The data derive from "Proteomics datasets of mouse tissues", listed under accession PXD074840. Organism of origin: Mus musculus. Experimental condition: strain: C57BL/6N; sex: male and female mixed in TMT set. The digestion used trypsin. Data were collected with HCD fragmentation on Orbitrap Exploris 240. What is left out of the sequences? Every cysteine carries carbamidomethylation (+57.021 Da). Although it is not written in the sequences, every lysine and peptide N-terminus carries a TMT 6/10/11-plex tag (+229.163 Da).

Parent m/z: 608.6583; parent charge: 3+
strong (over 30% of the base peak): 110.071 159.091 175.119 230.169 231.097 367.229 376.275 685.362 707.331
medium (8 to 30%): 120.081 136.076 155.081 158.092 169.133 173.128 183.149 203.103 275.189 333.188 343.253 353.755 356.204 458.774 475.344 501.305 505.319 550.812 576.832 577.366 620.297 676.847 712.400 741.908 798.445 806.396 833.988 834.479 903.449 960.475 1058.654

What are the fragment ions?
m/z 110.07: H immonium
m/z 158.09: y(1)-NH3
m/z 159.09: W immonium
m/z 175.12: y(1)
m/z 230.17: whole tag
m/z 333.19: y(3)
m/z 367.23: b(1)
m/z 577.37: b(3)
m/z 620.30: y(6)
m/z 707.33: y(7)
m/z 806.40: y(8)
m/z 903.45: y(9)
m/z 960.48: y(10)

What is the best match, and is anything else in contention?
HPLWTGPVSSAEGTR [99%]